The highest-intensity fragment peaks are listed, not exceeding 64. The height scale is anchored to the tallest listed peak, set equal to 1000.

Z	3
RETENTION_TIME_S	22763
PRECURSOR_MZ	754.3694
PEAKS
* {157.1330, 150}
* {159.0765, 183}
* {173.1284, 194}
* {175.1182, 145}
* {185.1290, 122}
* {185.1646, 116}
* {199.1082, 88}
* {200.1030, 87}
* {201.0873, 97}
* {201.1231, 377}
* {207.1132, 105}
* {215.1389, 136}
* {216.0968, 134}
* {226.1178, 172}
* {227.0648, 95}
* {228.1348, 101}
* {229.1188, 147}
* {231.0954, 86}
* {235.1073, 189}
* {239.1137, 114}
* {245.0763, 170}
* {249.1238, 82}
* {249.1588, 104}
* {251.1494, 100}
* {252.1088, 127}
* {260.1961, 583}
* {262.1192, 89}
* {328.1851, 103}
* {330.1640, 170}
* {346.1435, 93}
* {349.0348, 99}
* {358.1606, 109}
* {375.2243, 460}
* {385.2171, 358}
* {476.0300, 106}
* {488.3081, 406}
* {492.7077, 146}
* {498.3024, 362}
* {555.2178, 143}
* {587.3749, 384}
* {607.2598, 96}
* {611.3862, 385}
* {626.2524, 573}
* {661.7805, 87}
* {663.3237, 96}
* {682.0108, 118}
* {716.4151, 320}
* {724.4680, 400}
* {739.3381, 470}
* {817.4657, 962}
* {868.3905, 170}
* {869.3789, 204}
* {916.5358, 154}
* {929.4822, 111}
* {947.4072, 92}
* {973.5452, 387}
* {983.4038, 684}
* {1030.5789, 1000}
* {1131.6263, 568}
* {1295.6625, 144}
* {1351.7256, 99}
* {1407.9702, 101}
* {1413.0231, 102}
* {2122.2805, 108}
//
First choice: GGHSSEALEDFTGGVTEVIDLK
Probability: 0.99
Mods: none | Calculated monoisotopic mass: 2260.0859 Da | Matched intensity: 63% | Backbone bonds with an ion: 14 of 21 | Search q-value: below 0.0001 | Precursor neutral mass: 2260.086 Da | Residues the ladder does not order: G1-H3, S4-E6, E9-D10, L21-K22
Fragment assignments: 157.1330 = internal AL-CO, 159.0765 = internal TG, 173.1284 = internal VT-CO, 185.1290 = internal AL, 201.0873 = internal EA, 201.1231 = internal VT, 216.0968 = internal TGG, 227.0648 = internal ED-H2O, 229.1188 = internal EV, 231.0954 = internal TE, 245.0763 = internal ED, 249.1238 = internal FT, 252.1088 = b3, 260.1961 = y2, 328.1851 = internal VID, 330.1640 = internal VTE, 358.1606 = internal LED, 375.2243 = y3, 488.3081 = y4, 555.2178 = b6, 587.3749 = y5, 607.2598 = b12-H2O 2+, 626.2524 = b7, 716.4151 = y6, 739.3381 = b8, 817.4657 = y7, 916.5358 = y8, 983.4038 = b10, 1030.5789 = y10, 1131.6263 = y11

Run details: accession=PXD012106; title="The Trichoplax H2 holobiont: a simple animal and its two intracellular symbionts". organism=Trichoplax sp. H2. Experimental condition: material: whole animals. Peptides were generated by digestion with trypsin. Instrument: Q Exactive; fragmentation: HCD.